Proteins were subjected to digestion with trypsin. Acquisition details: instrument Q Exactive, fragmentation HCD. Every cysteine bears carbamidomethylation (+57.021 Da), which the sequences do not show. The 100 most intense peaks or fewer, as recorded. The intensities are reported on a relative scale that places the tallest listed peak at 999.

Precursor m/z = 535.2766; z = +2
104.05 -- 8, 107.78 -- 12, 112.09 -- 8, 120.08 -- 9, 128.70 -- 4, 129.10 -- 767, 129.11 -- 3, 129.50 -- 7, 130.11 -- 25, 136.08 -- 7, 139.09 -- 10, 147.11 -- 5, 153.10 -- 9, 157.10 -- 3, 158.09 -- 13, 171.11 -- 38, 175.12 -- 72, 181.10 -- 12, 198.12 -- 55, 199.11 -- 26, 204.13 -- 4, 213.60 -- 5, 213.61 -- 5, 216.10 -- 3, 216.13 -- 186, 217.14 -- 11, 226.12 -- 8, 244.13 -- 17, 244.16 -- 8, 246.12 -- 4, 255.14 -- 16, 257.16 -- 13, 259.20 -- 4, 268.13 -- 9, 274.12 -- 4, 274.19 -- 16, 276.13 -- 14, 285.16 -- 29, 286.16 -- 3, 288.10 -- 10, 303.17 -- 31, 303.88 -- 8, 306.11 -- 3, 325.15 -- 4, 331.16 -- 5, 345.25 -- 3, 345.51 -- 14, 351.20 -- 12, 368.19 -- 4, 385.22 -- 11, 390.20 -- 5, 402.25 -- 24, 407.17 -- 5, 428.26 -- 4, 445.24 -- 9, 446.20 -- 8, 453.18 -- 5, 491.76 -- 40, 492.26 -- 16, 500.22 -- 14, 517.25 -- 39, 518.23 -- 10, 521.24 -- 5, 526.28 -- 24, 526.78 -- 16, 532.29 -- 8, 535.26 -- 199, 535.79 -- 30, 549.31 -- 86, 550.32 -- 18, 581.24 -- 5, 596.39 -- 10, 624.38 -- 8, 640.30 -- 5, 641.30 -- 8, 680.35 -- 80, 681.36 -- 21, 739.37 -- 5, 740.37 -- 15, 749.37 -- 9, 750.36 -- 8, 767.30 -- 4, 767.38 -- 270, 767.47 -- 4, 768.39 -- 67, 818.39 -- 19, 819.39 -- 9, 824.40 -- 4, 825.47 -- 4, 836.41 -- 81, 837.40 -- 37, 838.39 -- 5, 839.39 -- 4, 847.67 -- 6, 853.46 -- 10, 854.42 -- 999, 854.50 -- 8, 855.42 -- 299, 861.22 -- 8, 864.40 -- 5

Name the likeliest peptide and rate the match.
SKSSMFQVR (0.99)

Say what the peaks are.
m/z 175.12: y1
m/z 274.19: y2
m/z 402.25: y3
m/z 549.31: y4
m/z 680.35: y5
m/z 767.38: y6
m/z 854.42: y7
m/z 491.76: y8^2
m/z 216.13: b2
m/z 303.17: b3
m/z 390.20: b4
m/z 521.24: b5
m/z 158.09: y1-NH3
m/z 257.16: y2-NH3
m/z 385.22: y3-NH3
m/z 532.29: y4-NH3
m/z 749.37: y6-H2O
m/z 750.36: y6-NH3
m/z 836.41: y7-H2O
m/z 198.12: b2-H2O
m/z 199.11: b2-NH3
m/z 285.16: b3-H2O
m/z 526.28: parent-H2O^2
m/z 276.13: internal-FQ
m/z 288.10: internal-SSM-H2O
m/z 306.11: internal-SSM
m/z 407.17: internal-MFQ
m/z 453.18: internal-SSMF
m/z 104.05: M immonium
m/z 112.09: R-NH3 immonium
m/z 120.08: F immonium
m/z 129.11: R immonium
m/z 217.14: b2 iso1
m/z 286.16: b3-H2O iso1
m/z 492.26: y8^2 iso1
m/z 526.78: parent-H2O^2 iso1
m/z 550.32: y4 iso1
m/z 681.36: y5 iso1
m/z 768.39: y6 iso1
m/z 837.40: y7-H2O iso1
m/z 855.42: y7 iso1

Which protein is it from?
Platelet glycoprotein 4 (CD36, P16671), residues 165 to 173.

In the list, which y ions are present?
y1, y2, y3, y4, y5, y6, y7 and y8.